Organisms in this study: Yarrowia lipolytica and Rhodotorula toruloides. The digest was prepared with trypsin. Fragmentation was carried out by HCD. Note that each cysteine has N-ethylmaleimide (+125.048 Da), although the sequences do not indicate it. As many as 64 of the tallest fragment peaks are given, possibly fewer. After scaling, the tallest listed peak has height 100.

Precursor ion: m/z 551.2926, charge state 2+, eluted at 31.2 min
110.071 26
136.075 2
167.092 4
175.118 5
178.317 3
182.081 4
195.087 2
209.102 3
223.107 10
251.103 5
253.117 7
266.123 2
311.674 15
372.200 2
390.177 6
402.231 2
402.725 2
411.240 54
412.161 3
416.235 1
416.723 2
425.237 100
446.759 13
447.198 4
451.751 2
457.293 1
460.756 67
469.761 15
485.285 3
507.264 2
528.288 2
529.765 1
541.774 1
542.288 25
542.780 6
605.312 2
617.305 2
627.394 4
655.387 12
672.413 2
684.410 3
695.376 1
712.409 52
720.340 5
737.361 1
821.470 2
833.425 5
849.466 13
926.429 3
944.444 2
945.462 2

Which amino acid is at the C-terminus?
Tyrosine, i.e. Y.

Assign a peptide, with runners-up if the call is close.
RSQLGLGHAY
ID confidence: 99%

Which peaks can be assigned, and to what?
[(182.081, "y1"), (253.117, "y2"), (390.177, "y3"), (447.198, "y4"), (617.305, "y6"), (372.200, "b3"), (485.285, "b4"), (655.387, "b6"), (712.409, "b7"), (849.466, "b8"), (425.237, "b8 2+"), (460.756, "b9 2+"), (695.376, "b7-NH3"), (416.235, "b8-H2O 2+"), (416.723, "b8-NH3 2+"), (451.751, "b9-H2O 2+"), (627.394, "a6"), (684.410, "a7"), (821.470, "a8"), (542.288, "parent-H2O 2+"), (542.780, "parent-NH3 2+"), (167.092, "GH-CO internal"), (195.087, "GH internal"), (209.102, "HA internal"), (266.123, "GHA internal"), (110.071, "immonium H"), (136.075, "immonium Y")]

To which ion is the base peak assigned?
The annotation at m/z 425.237 is b8 2+, which stands for the first 8 residues (RSQLGLGH), charge 2+.

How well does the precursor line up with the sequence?
The error is -1.9 ppm, given a calculated m/z of 551.2936.

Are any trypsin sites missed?
Missed sites: 1, after R1.